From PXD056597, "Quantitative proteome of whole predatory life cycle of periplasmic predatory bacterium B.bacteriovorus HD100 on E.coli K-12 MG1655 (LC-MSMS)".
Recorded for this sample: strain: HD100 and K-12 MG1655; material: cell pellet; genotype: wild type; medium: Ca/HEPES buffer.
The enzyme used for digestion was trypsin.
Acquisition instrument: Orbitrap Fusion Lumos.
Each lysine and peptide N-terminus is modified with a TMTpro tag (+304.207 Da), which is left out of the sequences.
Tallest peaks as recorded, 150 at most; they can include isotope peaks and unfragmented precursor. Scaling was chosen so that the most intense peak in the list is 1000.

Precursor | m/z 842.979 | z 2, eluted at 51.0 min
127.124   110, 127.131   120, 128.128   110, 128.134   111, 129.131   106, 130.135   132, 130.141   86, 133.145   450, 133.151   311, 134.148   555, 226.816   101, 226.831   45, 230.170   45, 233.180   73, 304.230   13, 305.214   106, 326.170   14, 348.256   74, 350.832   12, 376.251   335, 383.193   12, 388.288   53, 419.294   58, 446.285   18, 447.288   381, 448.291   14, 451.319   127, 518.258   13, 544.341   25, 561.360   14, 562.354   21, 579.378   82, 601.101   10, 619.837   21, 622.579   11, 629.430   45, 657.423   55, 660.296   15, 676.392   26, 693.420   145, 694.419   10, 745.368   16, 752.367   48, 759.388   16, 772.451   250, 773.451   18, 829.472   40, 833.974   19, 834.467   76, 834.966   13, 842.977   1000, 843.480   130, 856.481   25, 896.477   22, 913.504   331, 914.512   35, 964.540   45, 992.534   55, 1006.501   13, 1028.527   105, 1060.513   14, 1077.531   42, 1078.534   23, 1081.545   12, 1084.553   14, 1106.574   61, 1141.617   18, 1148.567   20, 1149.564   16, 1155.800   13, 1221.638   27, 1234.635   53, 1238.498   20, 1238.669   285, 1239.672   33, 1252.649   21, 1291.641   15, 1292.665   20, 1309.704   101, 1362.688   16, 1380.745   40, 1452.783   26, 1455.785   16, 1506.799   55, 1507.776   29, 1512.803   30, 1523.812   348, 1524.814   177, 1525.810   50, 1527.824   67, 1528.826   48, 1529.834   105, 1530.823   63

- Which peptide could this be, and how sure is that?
  AAPIDGYNQK (confidence 0.99)

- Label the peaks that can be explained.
  reporter at 127.124, reporter at 127.131, reporter at 128.128, reporter at 128.134, reporter at 129.131, reporter at 130.135, reporter at 130.141, reporter at 133.145, reporter at 133.151, reporter at 134.148, intact tag at 305.214, internal-PID at 326.170, a_1 at 348.256, b_1 at 376.251, internal-PIDG at 383.193, a_2 at 419.294, b_2 at 447.288, b_2 isotope at 448.291, y_1 at 451.319, b_3 at 544.341, y_2-NH3 at 562.354, y_2 at 579.378, y_8²⁺ at 619.837, a_4 at 629.430, b_4 at 657.423, internal-PIDGYN at 660.296, y_3-NH3 at 676.392, y_3 at 693.420, y_3 isotope at 694.419, b_5 at 772.451, b_5 isotope at 773.451, b_6 at 829.472, parent-H2O²⁺ at 833.974, parent-NH3²⁺ at 834.467, parent-NH3²⁺ isotope at 834.966, parent²⁺ at 842.977, parent²⁺ isotope at 843.480, y_4 at 856.481, y_5-NH3 at 896.477, y_5 at 913.504, y_5 isotope at 914.512, a_7 at 964.540, b_7 at 992.534, y_6 at 1028.527, b_8 at 1106.574, y_7 at 1141.617, y_8-NH3 at 1221.638, b_9 at 1234.635, y_8 at 1238.669, y_8 isotope at 1239.672, y_9 at 1309.704